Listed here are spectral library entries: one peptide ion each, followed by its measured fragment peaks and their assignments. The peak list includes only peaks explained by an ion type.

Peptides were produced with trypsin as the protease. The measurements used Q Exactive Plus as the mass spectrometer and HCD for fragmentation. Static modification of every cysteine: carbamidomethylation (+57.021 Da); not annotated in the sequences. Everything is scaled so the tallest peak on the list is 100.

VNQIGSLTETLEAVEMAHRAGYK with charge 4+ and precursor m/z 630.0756
173.127/13 <int SL-CO>; 187.143/31 <int LT-CO>; 197.091/15 <b2-NH3>; 197.127/18 <int LT-H2O>;
201.086/13 <int EA>; 201.122/15 <int SL>; 203.101/17 <int TE-CO>; 213.086/13 <int TE-H2O>;
214.117/32 <b2>; 215.137/28 <int LT>; 229.116/11 <int VE>; 231.096/20 <int TE>;
240.133/16 <int IGS-H2O>; 243.107/28 <int NQ>; 243.132/14 <int LE>; 258.143/9 <int IGS>;
300.153/10 <int EAV>; 314.171/12 <int LEA>; 325.147/10 <b3-NH3>; 342.174/52 <b3>;
344.178/11 <int LTE>; 356.190/10 <int NQI>; 438.233/19 <y4>; 455.260/14 <b4>;
467.238/14 <y8++>; 522.752/9 <y9-H2O++>; 531.757/20 <y9++>; 581.293/40 <y10++>;
594.334/21 <y5>; 599.309/12 <b6>; 616.809/64 <y11++>; 672.324/26 <y12-H2O++>;
681.329/100 <y12++>; 694.382/10 <b7-H2O>; 712.395/10 <b7>; 731.389/41 <y6>;
737.872/41 <y13++>; 779.393/11 <y14-H2O++>; 788.395/71 <y14++>; 802.425/43 <y7>;
843.909/20 <y15-H2O++>; 852.915/39 <y15++>; 894.435/18 <y16-H2O++>; 903.439/50 <y16++>;
933.464/44 <y8>; 1023.007/10 <y19-H2O++>; 1023.507/16 <y19-H2O++ M+1>; 1032.008/14 <y19++>;
1062.506/60 <y9>; 1161.578/25 <y10>; 1232.611/23 <y11>; 1361.655/16 <y12>
Certainty: 0.99

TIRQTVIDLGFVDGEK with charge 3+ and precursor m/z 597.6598
129.102/35 <y1-H2O>; 130.086/14 <y1-NH3>; 143.117/9 <int LG-CO>; 147.112/28 <y1>;
171.112/7 <int LG>; 173.128/10 <int TV-CO>; 177.101/8 <int GF-CO>; 183.112/6 <int TV-H2O>;
185.164/7 <int VI-CO>; 187.143/28 <a2>; 201.123/32 <int TV>; 205.096/6 <int GF>;
213.159/5 <int VI>; 215.138/9 <b2>; 229.117/24 <int ID>; 258.143/8 <y2-H2O>;
276.155/5 <y2>; 286.138/11 <int DLG>; 291.671/11 <b5-H2O++>; 300.676/9 <b5++>;
302.097/6 <int DGE>; 333.175/59 <y3>; 341.205/8 <b6-H2O++>; 350.210/5 <b6++>;
371.238/8 <b3>; 430.192/11 <y4-H2O>; 431.175/8 <y4-NH3>; 433.208/5 <int DLGF>;
448.202/100 <y4>; 464.268/6 <b8++>; 499.297/7 <b4>; 529.256/6 <y5-H2O>;
547.270/42 <y5>; 572.352/8 <a5>; 582.334/17 <b5-H2O>; 600.344/49 <b5>;
671.420/29 <a6>; 681.403/4 <b6-H2O>; 694.336/27 <y6>; 699.412/80 <b6>;
733.344/9 <y7-H2O>; 751.358/81 <y7>; 812.501/14 <b7>; 864.443/21 <y8>;
927.521/97 <b8>; 979.468/26 <y9>; 1092.557/8 <y10>; 1097.625/12 <b10>
Certainty: 0.99

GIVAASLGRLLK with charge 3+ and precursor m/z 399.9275
84.081/27 <imm. K-NH3>; 86.096/100 <imm. L/I>; 112.087/3 <imm. R-NH3>; 115.086/9 <int AA-CO>;
129.101/30 <y1-H2O>; 130.085/17 <y1-NH3>; 143.081/6 <int AA>; 143.117/79 <a2>;
147.112/23 <y1>; 159.076/4 <int AS>; 171.112/32 <b2>; 173.128/7 <int SL-CO>;
183.112/2 <int SL-H2O>; 187.143/4 <y3++>; 199.179/4 <int LL-CO>; 201.122/6 <int SL>;
227.174/3 <int LL>; 230.112/3 <int AAS>; 242.148/3 <int VAA>; 260.195/5 <y2>;
393.760/7 <y7++>; 429.280/9 <y8++>; 464.800/10 <y9++>; 514.331/3 <y10++>;
586.398/12 <y5>; 699.481/7 <y6>; 786.512/13 <y7>; 857.549/15 <y8>;
928.578/6 <y9>
Certainty: 0.99

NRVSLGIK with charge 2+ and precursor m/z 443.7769
72.081/26 <imm. V>; 84.081/48 <imm. K-NH3>; 86.097/100 <imm. L/I>; 87.055/3 <a1>;
101.107/3 <imm. K>; 112.087/2 <imm. R-NH3>; 129.102/65 <y1-H2O>; 130.086/52 <y1-NH3>;
147.112/76 <y1>; 173.128/3 <int SL-CO>; 201.123/3 <int SL>; 254.124/4 <b2-NH3>;
260.196/8 <y2>; 271.150/4 <b2>; 314.181/3 <b6++>; 317.217/7 <y3>;
434.769/5 <prec-H2O++>; 435.266/10 <prec-NH3++>; 457.250/5 <b4>; 542.341/5 <a5>;
570.337/6 <b5>; 599.358/4 <a6>; 610.328/3 <b6-NH3>; 616.402/3 <y6>;
627.355/71 <b6>; 712.444/44 <a7>; 740.439/24 <b7>
Certainty: 0.90